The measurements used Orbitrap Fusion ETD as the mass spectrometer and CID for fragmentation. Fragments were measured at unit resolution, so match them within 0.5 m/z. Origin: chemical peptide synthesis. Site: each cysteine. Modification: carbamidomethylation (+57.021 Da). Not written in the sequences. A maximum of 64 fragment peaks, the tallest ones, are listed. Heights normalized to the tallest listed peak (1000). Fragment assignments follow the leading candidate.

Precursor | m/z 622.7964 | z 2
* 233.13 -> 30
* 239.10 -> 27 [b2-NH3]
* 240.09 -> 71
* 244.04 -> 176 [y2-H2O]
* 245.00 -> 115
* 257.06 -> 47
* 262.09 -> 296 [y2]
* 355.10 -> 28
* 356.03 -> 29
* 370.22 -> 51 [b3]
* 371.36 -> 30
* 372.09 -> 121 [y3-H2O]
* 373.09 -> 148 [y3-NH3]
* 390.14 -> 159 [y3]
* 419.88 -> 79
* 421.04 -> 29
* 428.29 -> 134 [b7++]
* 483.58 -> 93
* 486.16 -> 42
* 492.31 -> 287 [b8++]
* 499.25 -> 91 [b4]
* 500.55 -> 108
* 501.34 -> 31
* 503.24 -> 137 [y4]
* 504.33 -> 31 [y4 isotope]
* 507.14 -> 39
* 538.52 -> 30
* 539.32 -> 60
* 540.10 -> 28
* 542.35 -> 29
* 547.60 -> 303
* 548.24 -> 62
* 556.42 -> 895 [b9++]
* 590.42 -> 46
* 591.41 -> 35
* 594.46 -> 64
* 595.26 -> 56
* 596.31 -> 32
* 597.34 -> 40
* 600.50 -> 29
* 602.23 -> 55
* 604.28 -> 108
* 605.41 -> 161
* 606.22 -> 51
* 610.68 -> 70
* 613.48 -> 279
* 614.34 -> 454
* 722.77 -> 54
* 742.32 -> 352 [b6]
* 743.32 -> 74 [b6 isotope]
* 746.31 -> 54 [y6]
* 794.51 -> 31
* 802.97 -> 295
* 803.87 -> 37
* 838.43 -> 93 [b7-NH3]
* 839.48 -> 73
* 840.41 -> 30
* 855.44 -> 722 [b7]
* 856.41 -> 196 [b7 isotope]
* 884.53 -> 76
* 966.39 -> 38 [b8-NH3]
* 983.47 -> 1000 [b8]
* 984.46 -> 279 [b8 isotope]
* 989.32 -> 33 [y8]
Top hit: RVNENELQQD
Confidence: 99%
Modifications: none
Mass error: -0.8 ppm
Explained intensity: 62%
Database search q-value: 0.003
Precursor neutral mass: 1243.578 Da
Specificity: one end was not made by the enzyme